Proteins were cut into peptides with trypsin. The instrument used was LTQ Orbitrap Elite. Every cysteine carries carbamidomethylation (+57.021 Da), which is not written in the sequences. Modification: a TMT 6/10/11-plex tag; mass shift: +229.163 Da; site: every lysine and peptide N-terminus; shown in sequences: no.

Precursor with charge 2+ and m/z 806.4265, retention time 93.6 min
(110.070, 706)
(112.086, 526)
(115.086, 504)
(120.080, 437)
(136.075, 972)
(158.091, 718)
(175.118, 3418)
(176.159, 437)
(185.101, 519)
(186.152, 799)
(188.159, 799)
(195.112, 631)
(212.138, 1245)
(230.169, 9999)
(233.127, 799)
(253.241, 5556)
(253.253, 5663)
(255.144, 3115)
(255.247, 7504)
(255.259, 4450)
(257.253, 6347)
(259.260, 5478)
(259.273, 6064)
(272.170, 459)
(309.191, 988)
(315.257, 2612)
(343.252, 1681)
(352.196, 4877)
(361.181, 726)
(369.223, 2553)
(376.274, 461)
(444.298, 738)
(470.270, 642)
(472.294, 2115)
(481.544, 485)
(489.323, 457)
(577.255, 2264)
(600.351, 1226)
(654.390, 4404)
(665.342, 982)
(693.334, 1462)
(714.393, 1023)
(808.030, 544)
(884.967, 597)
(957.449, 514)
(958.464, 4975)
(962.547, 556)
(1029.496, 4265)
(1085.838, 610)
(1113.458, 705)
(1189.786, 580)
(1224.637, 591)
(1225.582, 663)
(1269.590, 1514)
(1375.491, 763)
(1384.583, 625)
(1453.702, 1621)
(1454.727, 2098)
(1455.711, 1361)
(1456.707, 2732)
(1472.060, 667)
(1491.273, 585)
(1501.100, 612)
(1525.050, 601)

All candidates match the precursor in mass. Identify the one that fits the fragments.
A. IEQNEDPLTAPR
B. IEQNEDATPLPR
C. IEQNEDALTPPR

C

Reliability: firm, 99%
Ions assigned:
230.169  cleaved tag
958.464  b6
352.196  y3-17
654.390  y6
1029.496  b7
175.118  y1
255.144  y2-17
315.257  a1
369.223  y3
472.294  b2
343.252  b1
1269.590  y11
600.351  b3
714.393  b4
444.298  a2
158.091  y1-17
470.270  y4
112.086  imm(R-17)
272.170  y2